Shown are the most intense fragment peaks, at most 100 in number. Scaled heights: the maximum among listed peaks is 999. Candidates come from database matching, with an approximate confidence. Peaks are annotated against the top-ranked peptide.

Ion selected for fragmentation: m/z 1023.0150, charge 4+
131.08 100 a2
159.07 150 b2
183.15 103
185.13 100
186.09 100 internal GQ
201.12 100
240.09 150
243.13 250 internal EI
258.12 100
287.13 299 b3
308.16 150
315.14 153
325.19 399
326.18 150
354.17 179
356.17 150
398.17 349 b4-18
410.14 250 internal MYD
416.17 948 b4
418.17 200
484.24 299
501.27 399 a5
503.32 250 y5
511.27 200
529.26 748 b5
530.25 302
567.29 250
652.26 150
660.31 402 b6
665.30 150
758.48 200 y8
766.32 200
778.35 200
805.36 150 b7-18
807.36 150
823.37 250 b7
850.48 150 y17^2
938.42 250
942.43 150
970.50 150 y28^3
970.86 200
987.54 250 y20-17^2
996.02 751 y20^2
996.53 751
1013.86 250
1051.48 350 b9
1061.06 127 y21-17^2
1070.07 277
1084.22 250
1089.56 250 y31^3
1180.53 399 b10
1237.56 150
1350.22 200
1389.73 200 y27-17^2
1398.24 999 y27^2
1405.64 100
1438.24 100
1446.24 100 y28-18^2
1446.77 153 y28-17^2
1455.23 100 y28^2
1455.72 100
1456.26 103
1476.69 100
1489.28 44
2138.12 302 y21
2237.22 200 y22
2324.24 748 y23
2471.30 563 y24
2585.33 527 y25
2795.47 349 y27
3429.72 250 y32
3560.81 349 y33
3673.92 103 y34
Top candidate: TGQEIMYDLENPINFSVFPGHQGGPHNHTIAALATALK, probable
Formula: C183H278N50O55S
Calculated monoisotopic mass: 4088.0214 Da
Cleavages seen: 18 of 37
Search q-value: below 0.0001
Residues the ladder does not order: T1-G2, D8-L9, P12-I13, P19-H21, Q22-I30, A31-L33, A34-K38

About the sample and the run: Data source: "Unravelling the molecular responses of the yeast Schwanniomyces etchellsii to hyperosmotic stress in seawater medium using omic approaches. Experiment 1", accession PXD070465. Sample conditions: organism: Schwanniomyces etchellsii; strain: CECT 11406; material: yeast cells. Enzymatic digestion was performed using trypsin. These spectra were measured on TripleTOF 6600+.